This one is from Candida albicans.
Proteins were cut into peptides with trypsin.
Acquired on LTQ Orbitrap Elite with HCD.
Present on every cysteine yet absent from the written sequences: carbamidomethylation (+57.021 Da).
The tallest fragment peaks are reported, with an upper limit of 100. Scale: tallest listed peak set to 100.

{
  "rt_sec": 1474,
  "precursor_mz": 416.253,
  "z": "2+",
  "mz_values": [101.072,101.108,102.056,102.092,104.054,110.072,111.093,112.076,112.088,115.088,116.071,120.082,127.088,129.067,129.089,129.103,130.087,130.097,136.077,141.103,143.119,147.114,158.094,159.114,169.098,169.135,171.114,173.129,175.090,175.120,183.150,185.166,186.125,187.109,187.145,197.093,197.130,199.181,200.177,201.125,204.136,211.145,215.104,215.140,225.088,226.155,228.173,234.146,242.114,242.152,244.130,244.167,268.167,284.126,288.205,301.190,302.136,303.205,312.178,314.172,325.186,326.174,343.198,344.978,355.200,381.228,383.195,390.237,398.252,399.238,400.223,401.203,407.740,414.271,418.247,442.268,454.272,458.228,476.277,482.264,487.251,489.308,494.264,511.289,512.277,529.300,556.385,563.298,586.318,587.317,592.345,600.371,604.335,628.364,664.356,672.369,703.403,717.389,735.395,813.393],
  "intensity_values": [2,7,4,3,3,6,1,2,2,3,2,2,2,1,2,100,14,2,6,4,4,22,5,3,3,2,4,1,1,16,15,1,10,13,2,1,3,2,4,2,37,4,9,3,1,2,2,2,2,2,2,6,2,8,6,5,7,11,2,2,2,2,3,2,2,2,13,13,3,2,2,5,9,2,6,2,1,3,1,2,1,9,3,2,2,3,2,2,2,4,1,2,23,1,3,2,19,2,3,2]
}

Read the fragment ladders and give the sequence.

The precursor ion (m/z 416.253, charge 2+) has a neutral mass of 830.491 Da.

For the y series, read from the C-terminus and start from water plus a proton (19.018):
y1 147.114: +128.096 = K
y2 204.136: +57.022 = G
y3 303.205: +99.069 = V
y4 390.237: +87.032 = S
y5 489.308: +99.071 = V
y6 604.335: +115.027 = D
y7 703.403: +99.068 = V
Between the last y ion and the whole peptide (MH+): 128.10 = K

Beginning at a proton (1.007), read the b ions from the N-terminus:
b2 228.173: +227.166 = a gap that fits K + V (order open)
b3 343.198: +115.025 = D
b4 442.268: +99.070 = V
b5 529.300: +87.032 = S
b6 628.364: +99.064 = V
MH+ - H2O - last b ion: 185.12 = a gap that fits G + K (order open)

With a calculated mass of 830.486 Da, KVDVSVGK is the matched peptide.

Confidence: 99%
Fragment ions: 147.114 (y1), 204.136 (y2), 303.205 (y3), 390.237 (y4), 489.308 (y5), 604.335 (y6), 703.403 (y7), 228.173 (b2), 343.198 (b3), 442.268 (b4), 529.300 (b5), 628.364 (b6), 129.103 (y1-18), 130.087 (y1-17), 186.125 (y2-18), 187.109 (y2-17), 586.318 (y6-18), 211.145 (b2-17), 325.186 (b3-18), 326.174 (b3-17), 511.289 (b5-18), 512.277 (b5-17), 101.108 (a1), 200.177 (a2), 414.271 (a4), 600.371 (a6), 407.740 (p-17(2+)), 244.130 (internal-SVG), 284.126 (internal-DVS-18), 302.136 (internal-DVS), 314.172 (internal-VDV), 401.203 (internal-VDVS)